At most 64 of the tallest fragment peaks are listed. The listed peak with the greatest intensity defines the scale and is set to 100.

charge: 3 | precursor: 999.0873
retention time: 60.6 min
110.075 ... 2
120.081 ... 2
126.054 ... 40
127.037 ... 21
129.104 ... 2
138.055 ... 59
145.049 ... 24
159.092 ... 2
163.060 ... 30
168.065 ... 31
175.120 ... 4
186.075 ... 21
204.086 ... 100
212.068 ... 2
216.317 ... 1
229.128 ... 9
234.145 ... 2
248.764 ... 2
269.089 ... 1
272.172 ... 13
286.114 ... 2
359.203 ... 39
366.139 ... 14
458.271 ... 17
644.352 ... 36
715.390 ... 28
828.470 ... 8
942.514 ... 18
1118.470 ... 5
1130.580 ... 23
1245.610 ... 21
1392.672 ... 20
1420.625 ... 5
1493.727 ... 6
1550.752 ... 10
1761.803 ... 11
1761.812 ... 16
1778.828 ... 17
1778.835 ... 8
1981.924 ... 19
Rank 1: NN[+1216.4229]GTFDGMNLAWVSPR, 90%
Modifications: an N-glycan of composition HexNAc2Hex5 on N2
Formula: C123H191N25O59S
Calculated mass: 2994.2435 Da
Order taken from the database: G7-M8
Interpreted peaks:
mz,ion
120.08,F immonium
138.06,HexNAc fragment oxonium
159.09,W immonium
168.07,HexNAc-2H2O oxonium
175.12,y1
186.08,HexNAc-H2O oxonium
204.09,HexNAc oxonium
212.07,b2-NH3
269.09,b3-NH3
272.17,y2
286.11,b3
359.20,y3
366.14,HexHexNAc oxonium
458.27,y4
644.35,y5
715.39,y6
828.47,y7
942.51,y8
1118.47,b11-NH3
1130.58,y10
1245.61,y11
1392.67,y12
1420.63,b13
1493.73,y13
1550.75,y14
1778.83,Y0
1981.92,Y1

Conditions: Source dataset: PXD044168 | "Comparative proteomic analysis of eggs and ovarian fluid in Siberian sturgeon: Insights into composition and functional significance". Sample source (organism): Acipenser baerii. Comparative proteomic study of eggs and ovarian fluid collected from the same five hormonally stimulated Siberian sturgeon females in the spawning season. The aim was to characterise the protein composition of both materials and identify differentially abundant proteins and their functions. Peptides were produced with trypsin as the protease. Acquisition was done on Orbitrap Exploris 480.